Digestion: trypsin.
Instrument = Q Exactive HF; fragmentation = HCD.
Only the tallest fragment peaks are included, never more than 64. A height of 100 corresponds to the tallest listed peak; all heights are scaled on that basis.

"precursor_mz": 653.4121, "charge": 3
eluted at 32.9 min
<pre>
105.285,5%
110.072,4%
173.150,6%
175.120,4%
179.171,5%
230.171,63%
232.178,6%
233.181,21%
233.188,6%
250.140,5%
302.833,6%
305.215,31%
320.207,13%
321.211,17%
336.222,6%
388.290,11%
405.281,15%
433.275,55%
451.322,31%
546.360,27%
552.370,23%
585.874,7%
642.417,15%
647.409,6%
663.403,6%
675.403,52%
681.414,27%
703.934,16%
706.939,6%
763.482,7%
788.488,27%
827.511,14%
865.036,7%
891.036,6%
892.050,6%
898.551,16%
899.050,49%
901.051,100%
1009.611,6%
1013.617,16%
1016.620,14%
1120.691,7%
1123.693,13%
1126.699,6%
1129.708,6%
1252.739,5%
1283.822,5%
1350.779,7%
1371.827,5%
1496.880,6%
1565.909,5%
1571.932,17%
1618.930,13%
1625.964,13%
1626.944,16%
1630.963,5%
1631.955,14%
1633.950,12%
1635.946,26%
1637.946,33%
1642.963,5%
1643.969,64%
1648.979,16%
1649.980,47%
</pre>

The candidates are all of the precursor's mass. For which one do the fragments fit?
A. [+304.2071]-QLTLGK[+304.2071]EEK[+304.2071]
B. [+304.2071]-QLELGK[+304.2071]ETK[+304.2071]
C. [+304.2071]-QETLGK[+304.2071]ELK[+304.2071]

Choose B, [+304.2071]-QLELGK[+304.2071]ETK[+304.2071].

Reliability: confident
Ion assignments:
| m/z | ion |
|---|---|
| 305.215 | whole tag |
| 405.281 | a1 |
| 433.275 | b1 |
| 451.322 | y1 |
| 546.360 | b2 |
| 552.370 | y2 |
| 585.874 | y5²⁺ |
| 642.417 | y6²⁺ |
| 647.409 | prec-H2O³⁺ |
| 663.403 | y3-H2O |
| 675.403 | b3 |
| 681.414 | y3 |
| 703.934 | b7²⁺ |
| 706.939 | y7²⁺ |
| 763.482 | y8²⁺ |
| 788.488 | b4 |
| 1283.822 | y6 |